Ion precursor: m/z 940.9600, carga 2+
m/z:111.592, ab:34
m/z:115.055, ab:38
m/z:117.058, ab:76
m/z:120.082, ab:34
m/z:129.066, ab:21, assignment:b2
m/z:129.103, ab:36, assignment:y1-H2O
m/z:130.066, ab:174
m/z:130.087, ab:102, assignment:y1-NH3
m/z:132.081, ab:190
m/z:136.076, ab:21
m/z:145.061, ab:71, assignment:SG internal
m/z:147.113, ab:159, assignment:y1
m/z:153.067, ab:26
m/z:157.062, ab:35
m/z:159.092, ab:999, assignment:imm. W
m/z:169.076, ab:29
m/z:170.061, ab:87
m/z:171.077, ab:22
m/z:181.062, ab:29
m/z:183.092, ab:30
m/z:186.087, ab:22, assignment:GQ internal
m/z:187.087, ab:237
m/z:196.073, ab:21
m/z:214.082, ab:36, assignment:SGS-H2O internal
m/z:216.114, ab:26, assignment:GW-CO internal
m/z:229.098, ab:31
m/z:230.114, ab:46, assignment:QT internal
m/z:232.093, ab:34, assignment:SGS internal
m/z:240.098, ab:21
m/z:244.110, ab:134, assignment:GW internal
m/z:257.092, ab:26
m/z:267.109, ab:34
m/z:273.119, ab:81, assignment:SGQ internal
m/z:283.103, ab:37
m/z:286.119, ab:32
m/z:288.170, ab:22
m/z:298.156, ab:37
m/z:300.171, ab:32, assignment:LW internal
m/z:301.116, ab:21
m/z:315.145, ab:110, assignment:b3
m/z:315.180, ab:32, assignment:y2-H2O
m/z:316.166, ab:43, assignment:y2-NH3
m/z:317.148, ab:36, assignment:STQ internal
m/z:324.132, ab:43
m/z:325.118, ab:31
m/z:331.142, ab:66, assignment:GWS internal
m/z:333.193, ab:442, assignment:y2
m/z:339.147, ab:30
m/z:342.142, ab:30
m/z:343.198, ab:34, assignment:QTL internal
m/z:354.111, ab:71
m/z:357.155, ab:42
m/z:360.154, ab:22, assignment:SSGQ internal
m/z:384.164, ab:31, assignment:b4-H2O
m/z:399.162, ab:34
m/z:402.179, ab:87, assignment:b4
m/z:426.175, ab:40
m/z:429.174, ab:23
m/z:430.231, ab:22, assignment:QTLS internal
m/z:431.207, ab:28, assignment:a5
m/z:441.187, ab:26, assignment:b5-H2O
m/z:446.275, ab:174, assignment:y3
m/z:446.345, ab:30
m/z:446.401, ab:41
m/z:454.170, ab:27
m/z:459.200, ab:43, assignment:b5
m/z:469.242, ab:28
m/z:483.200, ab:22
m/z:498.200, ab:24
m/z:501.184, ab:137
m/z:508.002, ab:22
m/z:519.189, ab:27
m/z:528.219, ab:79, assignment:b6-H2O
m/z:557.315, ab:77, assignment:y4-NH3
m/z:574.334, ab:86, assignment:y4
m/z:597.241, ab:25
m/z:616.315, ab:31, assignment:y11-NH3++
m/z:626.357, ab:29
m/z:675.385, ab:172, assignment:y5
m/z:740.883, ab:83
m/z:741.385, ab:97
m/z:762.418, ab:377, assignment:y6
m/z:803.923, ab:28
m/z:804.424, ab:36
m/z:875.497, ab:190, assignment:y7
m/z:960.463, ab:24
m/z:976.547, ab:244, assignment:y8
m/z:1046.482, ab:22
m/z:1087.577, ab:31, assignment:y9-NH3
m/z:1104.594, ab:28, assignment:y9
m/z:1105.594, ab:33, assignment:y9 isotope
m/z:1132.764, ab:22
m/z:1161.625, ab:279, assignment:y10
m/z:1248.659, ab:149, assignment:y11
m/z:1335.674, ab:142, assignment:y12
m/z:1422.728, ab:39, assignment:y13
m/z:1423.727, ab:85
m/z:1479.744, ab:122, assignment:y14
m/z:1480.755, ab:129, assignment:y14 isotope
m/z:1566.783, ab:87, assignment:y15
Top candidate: AGWSGSSSGQTLSTQLWK
Certainty: 0.99
Precursor error: -0.5 ppm
Explained intensity: 68%
Observed mass: 1879.905 Da
Residues whose order the peaks leave open: A1-G2

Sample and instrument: Sample origin: Homo sapiens. Fragmented using HCD.